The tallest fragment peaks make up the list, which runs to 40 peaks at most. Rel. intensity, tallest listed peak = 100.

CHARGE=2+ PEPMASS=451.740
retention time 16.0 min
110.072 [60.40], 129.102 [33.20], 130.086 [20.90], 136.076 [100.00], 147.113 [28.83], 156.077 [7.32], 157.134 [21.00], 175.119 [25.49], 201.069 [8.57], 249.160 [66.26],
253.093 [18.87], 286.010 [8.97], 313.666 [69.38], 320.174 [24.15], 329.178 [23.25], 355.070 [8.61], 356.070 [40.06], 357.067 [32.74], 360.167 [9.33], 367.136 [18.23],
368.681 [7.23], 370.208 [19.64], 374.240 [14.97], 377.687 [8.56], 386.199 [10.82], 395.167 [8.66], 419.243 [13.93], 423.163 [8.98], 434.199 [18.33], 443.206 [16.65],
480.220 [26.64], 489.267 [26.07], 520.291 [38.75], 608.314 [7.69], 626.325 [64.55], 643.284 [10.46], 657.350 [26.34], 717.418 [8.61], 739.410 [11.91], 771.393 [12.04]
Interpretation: YLHDNIK
Estimated confidence: 0.99
Modified residues: none; Calculated monoisotopic mass: 901.4658 Da; Matched intensity: 61%; From protein: Large ribosomal subunit protein eL22 (A0A0F7SIC1); Position in protein: 38-44; Taxon: Phaffia rhodozyma; Precursor neutral mass: 901.465 Da; Order not fixed by the main ion series: none
Fragment matches:
immonium H: 110.07
y1-H2O: 129.10
y1-NH3: 130.09
immonium Y: 136.08
y1: 147.11
a2: 249.16
int(HD): 253.09
y5^2: 313.67
int(HDN): 367.14
y6^2: 370.21
y3: 374.24
int(LHDN): 480.22
y4: 489.27
y5-H2O: 608.31
y5: 626.33
b5: 643.28
y6: 739.41
Another precursor seems to contribute: MNHTMLR, charge 2, m/z 451.72; its peaks: y1 175.12, y3 419.24, y4 520.29, y5 657.35, y6 771.39

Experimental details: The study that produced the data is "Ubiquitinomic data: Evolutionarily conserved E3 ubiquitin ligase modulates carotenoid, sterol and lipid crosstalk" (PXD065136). In terms of species, the sample is from Phaffia rhodozyma. The protease used was trypsin. Note that the data were acquired on Q Exactive HF-X with HCD fragmentation.